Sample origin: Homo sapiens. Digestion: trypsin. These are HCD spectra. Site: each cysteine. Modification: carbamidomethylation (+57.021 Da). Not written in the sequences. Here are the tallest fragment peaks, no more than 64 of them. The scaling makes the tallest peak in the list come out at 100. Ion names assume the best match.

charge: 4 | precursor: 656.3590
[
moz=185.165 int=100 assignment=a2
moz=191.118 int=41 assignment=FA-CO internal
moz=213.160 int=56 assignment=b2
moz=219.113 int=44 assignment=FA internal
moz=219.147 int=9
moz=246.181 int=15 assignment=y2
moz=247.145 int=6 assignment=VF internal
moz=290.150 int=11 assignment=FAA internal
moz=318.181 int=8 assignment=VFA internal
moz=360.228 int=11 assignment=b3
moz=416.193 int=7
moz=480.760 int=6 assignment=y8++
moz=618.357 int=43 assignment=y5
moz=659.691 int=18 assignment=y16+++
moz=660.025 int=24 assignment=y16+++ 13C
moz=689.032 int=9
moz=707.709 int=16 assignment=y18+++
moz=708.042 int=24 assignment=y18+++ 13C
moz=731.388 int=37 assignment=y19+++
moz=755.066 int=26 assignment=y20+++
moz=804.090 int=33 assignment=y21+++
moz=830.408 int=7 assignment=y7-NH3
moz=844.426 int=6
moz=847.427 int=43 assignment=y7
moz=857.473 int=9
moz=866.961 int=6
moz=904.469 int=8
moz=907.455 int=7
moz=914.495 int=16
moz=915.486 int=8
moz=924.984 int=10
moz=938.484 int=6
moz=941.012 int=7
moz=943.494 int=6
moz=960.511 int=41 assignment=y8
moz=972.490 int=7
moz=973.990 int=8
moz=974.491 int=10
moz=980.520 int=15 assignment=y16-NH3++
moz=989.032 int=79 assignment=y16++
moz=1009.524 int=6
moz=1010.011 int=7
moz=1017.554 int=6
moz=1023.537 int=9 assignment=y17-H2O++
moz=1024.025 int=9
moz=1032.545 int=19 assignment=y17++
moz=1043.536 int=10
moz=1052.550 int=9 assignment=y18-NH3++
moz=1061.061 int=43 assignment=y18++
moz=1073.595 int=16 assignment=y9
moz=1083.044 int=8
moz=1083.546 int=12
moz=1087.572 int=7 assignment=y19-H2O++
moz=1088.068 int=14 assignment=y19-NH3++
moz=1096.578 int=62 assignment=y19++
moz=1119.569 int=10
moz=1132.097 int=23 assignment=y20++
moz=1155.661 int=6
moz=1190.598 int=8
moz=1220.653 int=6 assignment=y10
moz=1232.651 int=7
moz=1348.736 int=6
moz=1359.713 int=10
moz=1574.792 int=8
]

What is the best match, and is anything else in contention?
IVFAAGSPFLRDQFLLNDSREVK
Confidence in the match: almost certain
Other candidates: none

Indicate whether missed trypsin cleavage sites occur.
It contains 2, located after R11 and R20.

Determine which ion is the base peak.
That's a2 at m/z 185.165, in other words the first 2 residues (IV), charge 1+, minus CO.

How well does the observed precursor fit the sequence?
That is an error of +3.9 ppm, since the calculated m/z is 656.3564.

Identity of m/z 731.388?
The ion y19+++ gives the peak at m/z 731.388; it corresponds to the last 19 residues (AGSPFLRDQFLLNDSREVK), charge 3+.